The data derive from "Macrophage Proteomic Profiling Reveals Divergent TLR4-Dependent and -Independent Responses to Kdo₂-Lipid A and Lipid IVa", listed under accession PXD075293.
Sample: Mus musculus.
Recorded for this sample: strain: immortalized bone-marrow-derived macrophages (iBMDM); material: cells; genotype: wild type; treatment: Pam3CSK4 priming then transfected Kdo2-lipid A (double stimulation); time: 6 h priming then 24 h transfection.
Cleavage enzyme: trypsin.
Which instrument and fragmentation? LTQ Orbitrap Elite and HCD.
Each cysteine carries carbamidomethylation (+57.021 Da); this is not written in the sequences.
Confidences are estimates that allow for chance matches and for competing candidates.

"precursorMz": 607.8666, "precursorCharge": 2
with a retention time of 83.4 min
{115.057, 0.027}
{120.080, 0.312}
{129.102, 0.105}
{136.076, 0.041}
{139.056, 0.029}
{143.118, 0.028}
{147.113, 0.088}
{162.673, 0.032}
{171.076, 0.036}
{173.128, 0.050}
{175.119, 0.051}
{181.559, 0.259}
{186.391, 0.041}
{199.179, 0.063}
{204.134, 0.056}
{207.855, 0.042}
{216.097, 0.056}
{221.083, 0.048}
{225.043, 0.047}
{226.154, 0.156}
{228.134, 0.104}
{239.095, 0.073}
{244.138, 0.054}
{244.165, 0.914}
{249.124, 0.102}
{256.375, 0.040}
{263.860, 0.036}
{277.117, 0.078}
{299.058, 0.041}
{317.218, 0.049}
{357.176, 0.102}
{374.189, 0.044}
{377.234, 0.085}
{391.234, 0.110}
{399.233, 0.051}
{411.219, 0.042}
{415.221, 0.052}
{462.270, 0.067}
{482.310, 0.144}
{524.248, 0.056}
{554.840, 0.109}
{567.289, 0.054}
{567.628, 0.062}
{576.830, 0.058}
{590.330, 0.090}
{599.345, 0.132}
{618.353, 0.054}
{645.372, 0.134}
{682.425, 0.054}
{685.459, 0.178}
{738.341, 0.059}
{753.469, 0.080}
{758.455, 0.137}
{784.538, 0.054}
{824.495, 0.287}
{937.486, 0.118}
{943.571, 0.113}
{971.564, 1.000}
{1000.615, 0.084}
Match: RIEGLLAAFPK [99%]
PTMs: none
Monoisotopic mass: 1213.7183 Da
Cleavages seen: 6 of 10
Protein: Coatomer subunit delta (Arcn1, Q5XJY5)
Position in protein: 28-38
Protein's organism: Mus musculus
Neutral mass: 1213.719 Da
Peptide ends: one end was not made by the enzyme
Residues whose order the peaks leave open: R1-E3, G4-L6
Fragment ions: 120.080 (immonium F), 129.102 (y1-18), 147.113 (y1), 226.154 (y2-18), 244.165 (y2), 377.234 (b7^2), 391.234 (y3), 399.233 (b3), 462.270 (y4), 599.345 (precursor-17^2), 682.425 (b6), 753.469 (b7), 824.495 (b8), 943.571 (a9), 971.564 (b9)